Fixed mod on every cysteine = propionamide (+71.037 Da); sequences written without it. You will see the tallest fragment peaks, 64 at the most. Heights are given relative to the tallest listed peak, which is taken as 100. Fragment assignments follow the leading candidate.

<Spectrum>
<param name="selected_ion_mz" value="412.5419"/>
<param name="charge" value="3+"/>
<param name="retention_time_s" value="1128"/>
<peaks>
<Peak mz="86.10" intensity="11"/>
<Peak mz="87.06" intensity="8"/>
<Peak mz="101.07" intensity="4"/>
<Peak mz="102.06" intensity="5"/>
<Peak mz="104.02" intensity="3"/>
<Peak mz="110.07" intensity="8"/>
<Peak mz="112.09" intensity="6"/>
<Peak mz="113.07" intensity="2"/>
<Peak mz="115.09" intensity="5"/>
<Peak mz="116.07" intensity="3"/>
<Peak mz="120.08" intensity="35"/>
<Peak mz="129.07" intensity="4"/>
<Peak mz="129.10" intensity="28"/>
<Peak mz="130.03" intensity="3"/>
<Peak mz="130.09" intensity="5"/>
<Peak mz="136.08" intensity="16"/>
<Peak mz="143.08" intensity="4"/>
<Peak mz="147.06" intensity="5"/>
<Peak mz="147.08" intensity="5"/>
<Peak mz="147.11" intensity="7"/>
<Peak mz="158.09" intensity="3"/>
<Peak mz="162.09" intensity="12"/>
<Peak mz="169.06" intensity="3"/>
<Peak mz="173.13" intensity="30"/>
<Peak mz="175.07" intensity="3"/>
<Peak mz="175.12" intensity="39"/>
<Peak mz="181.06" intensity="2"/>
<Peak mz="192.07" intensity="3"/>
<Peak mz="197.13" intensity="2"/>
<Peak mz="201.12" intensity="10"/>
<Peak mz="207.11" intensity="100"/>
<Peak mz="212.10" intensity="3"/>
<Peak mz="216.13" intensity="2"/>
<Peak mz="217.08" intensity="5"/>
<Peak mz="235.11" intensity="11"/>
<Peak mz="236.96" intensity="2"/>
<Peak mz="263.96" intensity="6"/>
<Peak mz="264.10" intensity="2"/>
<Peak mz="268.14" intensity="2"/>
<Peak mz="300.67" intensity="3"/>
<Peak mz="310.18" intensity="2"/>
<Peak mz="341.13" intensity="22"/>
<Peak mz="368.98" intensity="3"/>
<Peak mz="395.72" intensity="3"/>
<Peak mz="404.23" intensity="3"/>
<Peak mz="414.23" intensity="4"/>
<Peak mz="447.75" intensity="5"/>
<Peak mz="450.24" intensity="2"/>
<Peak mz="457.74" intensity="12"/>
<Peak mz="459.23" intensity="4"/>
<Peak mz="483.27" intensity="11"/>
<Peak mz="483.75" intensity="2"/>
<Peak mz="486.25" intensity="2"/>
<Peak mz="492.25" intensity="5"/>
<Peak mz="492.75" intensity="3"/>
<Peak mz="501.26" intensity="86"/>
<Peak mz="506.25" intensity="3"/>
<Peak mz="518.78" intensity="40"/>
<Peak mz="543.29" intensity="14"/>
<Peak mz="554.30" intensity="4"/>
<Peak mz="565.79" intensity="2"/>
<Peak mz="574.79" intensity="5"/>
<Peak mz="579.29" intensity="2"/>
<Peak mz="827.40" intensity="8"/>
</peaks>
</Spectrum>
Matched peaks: 101.07: Imm-Q | 112.09: Imm-R-NH3 | 120.08: Imm-F | 147.08: SS-CO internal | 158.09: y1-NH3 | 175.07: SS internal | 175.12: y1 | 207.11: a2 | 235.11: b2 | 414.23: y7 2+ | 457.74: y8 2+ | 459.23: SSQR internal | 492.25: y9-H2O 2+ | 492.75: y9-NH3 2+ | 501.26: y9 2+ | 543.29: y5 | 565.79: y10-H2O 2+ | 574.79: y10 2+
Proposed peptide: SFSSQRPGVDR (prob. 0.99)
PTMs: none
Precursor mass error: -1.3 ppm
Bonds covered: 6 of 10
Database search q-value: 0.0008
Taxon: Mus musculus
Neutral mass: 1234.604 Da
Stretches of unproven order: Q5-R6, P7-D10

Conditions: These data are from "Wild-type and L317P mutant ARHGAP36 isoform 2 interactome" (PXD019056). The specimen is from Mus musculus. Sample conditions: strain: NIH-3T3; material: fibroblast cells; treatment: retroviral transduction of ARHGAP36-LAP; time: 24 hours after transduction; medium: DMEM with 10% calf serum; extract: LAP tandem affinity purification (anti-GFP and S-protein beads), on-bead digest. Enzyme: trypsin.